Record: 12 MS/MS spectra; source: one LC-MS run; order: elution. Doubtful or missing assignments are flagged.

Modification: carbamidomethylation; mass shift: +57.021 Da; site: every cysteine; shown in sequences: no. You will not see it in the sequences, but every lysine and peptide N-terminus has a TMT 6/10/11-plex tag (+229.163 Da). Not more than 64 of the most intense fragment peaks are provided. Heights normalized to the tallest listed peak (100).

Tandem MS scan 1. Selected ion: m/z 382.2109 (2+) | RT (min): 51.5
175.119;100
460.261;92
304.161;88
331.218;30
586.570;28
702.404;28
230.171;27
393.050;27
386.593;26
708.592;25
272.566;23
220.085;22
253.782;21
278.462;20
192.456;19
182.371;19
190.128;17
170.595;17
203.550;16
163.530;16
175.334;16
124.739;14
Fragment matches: none made
What it could be: unidentified

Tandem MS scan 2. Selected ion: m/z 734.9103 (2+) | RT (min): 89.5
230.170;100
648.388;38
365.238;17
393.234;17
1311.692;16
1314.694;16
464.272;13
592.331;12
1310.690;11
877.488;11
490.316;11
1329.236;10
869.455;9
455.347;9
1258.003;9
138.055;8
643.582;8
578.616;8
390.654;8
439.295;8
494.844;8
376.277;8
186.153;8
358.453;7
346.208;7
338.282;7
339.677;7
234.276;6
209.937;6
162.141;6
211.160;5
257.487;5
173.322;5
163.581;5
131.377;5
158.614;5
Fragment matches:
cleaved tag: 230.170
y5: 648.388
a1: 365.238
b1: 393.234
b2: 464.272
b3: 592.331
y7: 877.488
y3: 490.316
y1: 376.277
What it could be:
1. YAQTQGTGGK (prob. 80%)
2. anything else (prob. 20%)

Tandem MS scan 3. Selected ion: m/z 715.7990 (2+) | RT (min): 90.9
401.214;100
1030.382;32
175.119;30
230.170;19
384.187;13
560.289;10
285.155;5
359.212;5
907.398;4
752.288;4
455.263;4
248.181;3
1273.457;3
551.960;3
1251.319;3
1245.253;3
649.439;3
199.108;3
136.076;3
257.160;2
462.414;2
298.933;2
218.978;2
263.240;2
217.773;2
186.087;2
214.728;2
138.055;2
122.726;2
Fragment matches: none made
What it could be: unassigned

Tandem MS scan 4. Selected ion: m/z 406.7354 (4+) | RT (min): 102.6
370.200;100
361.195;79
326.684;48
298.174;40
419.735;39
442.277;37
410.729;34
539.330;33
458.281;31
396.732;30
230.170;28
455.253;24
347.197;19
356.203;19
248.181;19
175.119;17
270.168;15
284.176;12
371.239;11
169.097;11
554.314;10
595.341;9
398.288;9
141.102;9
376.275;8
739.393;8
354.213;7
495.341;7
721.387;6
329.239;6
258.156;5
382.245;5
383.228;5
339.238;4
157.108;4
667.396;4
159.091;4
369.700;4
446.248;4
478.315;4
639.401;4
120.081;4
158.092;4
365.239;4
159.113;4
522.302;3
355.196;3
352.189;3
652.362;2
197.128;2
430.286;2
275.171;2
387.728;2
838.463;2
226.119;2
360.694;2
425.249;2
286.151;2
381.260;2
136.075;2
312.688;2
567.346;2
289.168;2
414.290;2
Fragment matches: none made
What it could be: no peptide assigned

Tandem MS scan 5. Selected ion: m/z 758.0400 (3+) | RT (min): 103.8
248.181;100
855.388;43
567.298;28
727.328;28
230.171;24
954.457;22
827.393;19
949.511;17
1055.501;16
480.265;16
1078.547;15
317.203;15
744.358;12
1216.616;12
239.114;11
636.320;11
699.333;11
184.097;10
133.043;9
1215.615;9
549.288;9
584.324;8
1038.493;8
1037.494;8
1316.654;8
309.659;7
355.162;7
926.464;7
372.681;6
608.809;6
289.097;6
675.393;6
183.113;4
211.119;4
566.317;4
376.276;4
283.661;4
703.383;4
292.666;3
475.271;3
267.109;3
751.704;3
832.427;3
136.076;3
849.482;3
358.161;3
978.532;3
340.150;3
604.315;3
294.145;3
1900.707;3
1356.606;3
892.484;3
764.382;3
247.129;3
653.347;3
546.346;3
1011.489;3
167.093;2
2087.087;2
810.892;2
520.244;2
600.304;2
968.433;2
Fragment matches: none made
What it could be: no reliable match

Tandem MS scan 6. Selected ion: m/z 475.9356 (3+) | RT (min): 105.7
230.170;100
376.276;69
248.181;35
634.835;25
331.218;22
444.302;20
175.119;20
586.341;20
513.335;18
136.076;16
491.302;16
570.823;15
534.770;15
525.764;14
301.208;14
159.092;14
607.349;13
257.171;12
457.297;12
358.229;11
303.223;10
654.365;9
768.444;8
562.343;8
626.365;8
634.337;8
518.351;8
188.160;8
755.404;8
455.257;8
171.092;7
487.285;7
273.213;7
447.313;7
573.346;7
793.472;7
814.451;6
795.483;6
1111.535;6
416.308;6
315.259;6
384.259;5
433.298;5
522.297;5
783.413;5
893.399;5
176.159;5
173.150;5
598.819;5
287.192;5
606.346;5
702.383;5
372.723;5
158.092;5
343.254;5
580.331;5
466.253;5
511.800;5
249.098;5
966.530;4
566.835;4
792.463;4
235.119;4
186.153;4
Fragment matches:
cleaved tag: 230.170
y1: 376.276
Imm-Y: 136.076
y2: 491.302
b6²⁺: 525.764
b1: 301.208
Imm-W: 159.092
y3: 654.365
b3-NH3: 626.365
b4-NH3: 755.404
b2: 487.285
a1: 273.213
y4: 783.413
What it could be:
1. AWREYDK (prob. 95%)
Share of listed intensity explained: 39%
Cleavages seen: 6 of 6

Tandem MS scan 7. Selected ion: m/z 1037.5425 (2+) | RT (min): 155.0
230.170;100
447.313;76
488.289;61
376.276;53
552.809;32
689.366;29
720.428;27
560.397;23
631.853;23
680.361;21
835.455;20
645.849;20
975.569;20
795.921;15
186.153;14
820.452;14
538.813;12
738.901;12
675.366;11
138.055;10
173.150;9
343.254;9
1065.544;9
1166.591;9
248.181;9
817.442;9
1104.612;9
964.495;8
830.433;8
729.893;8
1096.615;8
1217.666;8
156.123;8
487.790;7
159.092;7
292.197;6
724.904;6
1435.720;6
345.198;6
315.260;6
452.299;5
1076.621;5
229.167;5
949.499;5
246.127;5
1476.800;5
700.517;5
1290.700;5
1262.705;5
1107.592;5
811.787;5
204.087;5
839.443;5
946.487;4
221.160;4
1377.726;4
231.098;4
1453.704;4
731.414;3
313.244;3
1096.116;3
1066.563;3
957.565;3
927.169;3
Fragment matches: none made
What it could be: unassigned

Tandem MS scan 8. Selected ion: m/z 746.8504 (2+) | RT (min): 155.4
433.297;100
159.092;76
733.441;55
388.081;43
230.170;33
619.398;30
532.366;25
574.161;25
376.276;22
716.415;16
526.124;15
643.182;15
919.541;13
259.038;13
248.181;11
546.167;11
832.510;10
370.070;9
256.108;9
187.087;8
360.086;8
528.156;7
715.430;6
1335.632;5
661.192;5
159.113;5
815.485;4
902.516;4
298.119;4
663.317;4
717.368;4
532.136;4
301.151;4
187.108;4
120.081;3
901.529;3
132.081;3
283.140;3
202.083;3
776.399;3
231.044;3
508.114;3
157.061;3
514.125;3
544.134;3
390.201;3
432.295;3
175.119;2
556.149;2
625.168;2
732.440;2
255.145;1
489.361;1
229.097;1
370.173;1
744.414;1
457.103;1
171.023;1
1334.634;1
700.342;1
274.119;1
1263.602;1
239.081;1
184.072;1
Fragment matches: none made
What it could be: unassigned

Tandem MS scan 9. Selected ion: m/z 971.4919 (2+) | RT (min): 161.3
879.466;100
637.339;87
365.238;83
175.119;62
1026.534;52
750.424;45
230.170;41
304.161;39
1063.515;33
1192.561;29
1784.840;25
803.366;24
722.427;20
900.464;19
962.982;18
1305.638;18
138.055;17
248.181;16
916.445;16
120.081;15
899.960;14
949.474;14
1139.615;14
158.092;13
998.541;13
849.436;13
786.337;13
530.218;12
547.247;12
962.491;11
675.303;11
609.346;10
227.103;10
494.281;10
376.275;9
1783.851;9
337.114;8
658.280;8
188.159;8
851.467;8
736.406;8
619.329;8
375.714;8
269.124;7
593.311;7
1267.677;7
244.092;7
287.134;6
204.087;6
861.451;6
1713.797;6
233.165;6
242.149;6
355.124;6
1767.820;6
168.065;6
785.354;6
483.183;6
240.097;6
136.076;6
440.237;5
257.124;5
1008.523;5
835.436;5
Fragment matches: none made
What it could be: unassigned

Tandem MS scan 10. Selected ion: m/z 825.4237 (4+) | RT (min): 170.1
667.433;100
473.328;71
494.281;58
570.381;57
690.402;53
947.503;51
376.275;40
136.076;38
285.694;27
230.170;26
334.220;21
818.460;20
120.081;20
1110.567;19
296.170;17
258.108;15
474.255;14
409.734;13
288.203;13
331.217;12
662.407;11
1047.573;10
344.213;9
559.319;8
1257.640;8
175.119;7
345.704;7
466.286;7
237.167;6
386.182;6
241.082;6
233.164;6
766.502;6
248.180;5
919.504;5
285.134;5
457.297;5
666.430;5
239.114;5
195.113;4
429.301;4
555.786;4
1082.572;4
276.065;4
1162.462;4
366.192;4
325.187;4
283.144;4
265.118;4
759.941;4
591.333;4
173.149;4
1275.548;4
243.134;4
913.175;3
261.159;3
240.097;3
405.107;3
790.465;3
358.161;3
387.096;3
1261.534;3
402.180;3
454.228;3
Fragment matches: none made
What it could be: no confident match

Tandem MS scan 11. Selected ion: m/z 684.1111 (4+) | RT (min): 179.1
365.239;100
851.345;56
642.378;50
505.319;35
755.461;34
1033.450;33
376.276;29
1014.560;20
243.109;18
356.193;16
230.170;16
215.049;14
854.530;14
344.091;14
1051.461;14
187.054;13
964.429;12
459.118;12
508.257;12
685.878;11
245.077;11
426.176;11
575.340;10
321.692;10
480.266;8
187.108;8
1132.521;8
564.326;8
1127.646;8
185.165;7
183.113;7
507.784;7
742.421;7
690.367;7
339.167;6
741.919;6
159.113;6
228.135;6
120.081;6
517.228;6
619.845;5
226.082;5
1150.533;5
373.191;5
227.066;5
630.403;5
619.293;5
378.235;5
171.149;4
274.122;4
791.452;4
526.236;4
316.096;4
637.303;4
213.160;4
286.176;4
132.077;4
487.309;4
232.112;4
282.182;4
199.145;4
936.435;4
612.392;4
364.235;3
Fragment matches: none made
What it could be: no peptide assigned

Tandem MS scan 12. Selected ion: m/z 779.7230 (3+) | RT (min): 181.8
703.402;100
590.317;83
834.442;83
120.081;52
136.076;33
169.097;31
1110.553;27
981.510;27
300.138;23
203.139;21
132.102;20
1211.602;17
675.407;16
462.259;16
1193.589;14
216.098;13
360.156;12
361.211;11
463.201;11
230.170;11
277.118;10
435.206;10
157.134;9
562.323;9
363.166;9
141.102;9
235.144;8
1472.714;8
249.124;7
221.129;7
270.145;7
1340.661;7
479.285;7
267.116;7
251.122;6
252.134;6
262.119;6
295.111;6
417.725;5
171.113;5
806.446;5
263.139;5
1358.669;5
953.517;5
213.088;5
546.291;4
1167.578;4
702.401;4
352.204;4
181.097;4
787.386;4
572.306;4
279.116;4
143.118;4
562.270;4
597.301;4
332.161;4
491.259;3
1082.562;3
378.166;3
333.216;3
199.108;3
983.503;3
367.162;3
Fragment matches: none made
What it could be: unknown

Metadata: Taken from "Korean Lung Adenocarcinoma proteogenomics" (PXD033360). The sample was taken from Homo sapiens. Cryo-pulverized tissue lysed in 8 M urea, reduced, alkylated, LysC/trypsin digested, TMT 10-plex labelled, high-pH reversed-phase fractionated (24 fractions), nanoLC C18 50 cm, 180 min gradient, Q Exactive DDA HCD. Recorded for this sample: material: lung tissue; clinical group: never-smoker lung adenocarcinoma without EGFR or ALK alteration; extract: tryptic peptides, high-pH reversed-phase fraction, global proteome; fraction: 21. Digestion of the proteins employed trypsin. The instrument was Q Exactive, and the fragmentation method was HCD.